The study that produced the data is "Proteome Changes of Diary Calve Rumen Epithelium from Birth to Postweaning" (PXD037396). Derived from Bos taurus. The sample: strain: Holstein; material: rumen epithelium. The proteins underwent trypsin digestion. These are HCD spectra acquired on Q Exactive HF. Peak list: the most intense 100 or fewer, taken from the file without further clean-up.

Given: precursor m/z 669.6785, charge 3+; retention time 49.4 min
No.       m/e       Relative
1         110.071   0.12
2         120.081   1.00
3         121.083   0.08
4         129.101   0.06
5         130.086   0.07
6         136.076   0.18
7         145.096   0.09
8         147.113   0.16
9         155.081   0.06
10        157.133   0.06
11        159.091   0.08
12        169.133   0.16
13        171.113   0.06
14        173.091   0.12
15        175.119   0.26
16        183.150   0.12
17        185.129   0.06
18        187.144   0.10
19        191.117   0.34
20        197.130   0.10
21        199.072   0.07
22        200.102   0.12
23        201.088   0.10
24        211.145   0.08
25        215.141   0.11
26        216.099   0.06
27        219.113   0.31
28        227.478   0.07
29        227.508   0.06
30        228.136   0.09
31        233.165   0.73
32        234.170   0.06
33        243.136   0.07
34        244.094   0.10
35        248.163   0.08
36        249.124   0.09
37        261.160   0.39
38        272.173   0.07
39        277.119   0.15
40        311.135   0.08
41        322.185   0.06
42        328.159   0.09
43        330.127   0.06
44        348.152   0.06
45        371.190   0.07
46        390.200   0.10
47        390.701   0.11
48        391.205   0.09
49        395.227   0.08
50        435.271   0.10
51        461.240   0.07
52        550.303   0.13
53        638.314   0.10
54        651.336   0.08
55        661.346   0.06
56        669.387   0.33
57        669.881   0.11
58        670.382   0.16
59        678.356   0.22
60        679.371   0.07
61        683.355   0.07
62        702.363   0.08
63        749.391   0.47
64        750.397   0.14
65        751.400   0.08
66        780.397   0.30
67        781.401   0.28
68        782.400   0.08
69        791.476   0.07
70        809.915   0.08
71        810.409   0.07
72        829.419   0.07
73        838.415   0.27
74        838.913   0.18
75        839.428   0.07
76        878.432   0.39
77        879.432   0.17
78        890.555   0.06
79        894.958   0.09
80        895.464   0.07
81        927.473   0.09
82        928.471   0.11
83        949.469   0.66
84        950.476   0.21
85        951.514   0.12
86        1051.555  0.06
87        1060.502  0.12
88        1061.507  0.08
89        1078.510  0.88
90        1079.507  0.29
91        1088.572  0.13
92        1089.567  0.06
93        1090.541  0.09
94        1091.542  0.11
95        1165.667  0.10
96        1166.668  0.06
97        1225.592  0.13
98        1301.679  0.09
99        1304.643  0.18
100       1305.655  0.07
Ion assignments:
147.11  y(1)
248.16  y(2)
395.23  y(3)
638.31  y(5)
951.51  y(8)
1088.57  y(9)
1304.64  y(11)
702.36  y(12) 2+
809.92  y(14) 2+
838.42  y(15) 2+
894.96  y(16) 2+
219.11  b(2)
749.39  b(14) 2+
129.10  y(1)-H2O
130.09  y(1)-NH3
829.42  y(15)-H2O 2+
191.12  a(2)
110.07  immonium H
120.08  immonium F
121.08  immonium F isotope
838.91  y(15) 2+ isotope
895.46  y(16) 2+ isotope
1089.57  y(9) isotope
1305.66  y(11) isotope
Ranked matches:
- FAIGSQVSEHSIIQDFTK: 0.99
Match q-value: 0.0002
Precursor neutral mass: 2006.014 Da
Residues whose order the peaks leave open: F1-A2, S5-Q6, S8-E9, S11-I13